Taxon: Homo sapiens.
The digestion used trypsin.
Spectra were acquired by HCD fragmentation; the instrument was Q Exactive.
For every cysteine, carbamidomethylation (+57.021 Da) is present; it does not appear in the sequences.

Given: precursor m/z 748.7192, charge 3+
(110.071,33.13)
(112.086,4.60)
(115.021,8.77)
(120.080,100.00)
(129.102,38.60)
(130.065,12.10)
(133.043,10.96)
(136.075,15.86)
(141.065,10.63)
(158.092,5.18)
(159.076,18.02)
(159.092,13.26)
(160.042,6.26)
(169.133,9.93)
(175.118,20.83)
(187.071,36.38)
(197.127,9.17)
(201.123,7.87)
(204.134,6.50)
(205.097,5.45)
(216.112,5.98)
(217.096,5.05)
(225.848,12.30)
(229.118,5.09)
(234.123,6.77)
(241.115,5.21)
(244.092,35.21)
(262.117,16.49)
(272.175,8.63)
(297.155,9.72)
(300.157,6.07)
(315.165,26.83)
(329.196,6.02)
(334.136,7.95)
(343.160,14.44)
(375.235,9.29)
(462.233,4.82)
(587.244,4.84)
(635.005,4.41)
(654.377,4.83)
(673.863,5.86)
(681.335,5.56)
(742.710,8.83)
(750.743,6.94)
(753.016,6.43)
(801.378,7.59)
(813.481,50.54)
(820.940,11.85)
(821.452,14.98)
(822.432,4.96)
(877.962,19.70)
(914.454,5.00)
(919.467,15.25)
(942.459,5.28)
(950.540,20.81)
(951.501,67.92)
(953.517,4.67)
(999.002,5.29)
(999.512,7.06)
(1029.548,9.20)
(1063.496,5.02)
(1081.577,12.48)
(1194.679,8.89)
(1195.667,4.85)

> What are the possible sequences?
1) GEGVFNFGELLMHPVLESLR	0.99

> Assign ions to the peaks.
120.080 [immonium F] | 951.501 [y(16)^2+] | 813.481 [y(7)] | 187.071 [b(2)] | 244.092 [b(3)] | 110.071 [immonium H] | 315.165 [a(4)] | 175.118 [y(1)] | 950.540 [y(8)] | 877.962 [y(15)^2+] | 159.076 [a(2)] | 262.117 [int FN] | 343.160 [b(4)] | 1081.577 [y(9)] | 820.940 [y(14)^2+] | 169.133 [int PV-CO] | 375.235 [y(3)] | 1029.548 [y(18)^2+] | 197.127 [int PV] | 1194.679 [y(10)] | 742.710 [parent-H2O^3+] | 334.136 [int FGE] | 201.123 [int SL] | 234.123 [int FN-CO] | 300.157 [int GEL] | 205.097 [int FG] | 158.092 [y(1)-NH3] | 587.244 [b(6)-NH3] | 654.377 [y(11)^2+] | 112.086 [immonium R-NH3]

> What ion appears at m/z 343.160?
The signal at m/z 343.160 is annotated b(4): the first 4 residues (GEGV), charge 1+.

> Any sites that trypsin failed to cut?
Missed cleavages: none.

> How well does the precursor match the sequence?
m/z (calc) = 748.7209; error = -2.3 ppm.